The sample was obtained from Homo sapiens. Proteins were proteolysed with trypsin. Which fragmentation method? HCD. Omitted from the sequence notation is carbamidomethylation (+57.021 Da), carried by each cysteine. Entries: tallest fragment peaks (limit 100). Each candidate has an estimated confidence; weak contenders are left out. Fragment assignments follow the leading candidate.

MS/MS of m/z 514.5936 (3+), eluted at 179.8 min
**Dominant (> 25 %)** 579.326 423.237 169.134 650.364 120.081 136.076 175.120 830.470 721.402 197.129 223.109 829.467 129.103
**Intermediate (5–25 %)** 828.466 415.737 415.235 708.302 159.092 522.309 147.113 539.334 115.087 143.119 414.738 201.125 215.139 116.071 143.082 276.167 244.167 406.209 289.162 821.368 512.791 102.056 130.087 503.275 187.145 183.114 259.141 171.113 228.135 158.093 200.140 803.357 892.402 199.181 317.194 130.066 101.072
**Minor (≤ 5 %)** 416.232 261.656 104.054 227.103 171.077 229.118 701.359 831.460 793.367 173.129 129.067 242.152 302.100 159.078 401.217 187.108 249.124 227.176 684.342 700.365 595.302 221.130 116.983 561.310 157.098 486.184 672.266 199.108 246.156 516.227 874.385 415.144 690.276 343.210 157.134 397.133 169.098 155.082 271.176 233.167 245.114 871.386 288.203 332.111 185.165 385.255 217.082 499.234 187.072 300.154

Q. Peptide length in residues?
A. Residues: 15.

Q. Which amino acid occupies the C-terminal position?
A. Arginine, i.e. R.

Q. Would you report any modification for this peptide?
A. Yes, this peptide has deamidation on N2.

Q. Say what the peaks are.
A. 579.326 [y5+], 423.237 [y3+], 650.364 [y6+], 120.081 [imm(F)], 175.120 [y1+], 721.402 [y7+], 522.309 [y4+], 276.167 [y2+], 406.209 [y3-NH3+], 821.368 [b8+], 259.141 [y2-NH3+], 228.135 [internal AGV], 158.093 [y1-NH3+], 803.357 [b8-H2O+], 892.402 [b9+], 261.656 [y4++], 242.152 [internal GLA], 302.100 [b3+], 159.078 [a2+], 561.310 [y5-H2O+], 486.184 [b5-H2O+], 690.276 [b7-H2O+], 332.111 [internal N(deam)DT], 187.072 [b2+]

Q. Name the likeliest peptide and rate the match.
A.
- AN(deam)DTTFGLAAGVFTR, probability 99%

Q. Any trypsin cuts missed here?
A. It has none.

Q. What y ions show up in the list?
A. y1, y2, y3, y4, y5, y6 and y7.

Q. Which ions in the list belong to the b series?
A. b2, b3, b8 and b9.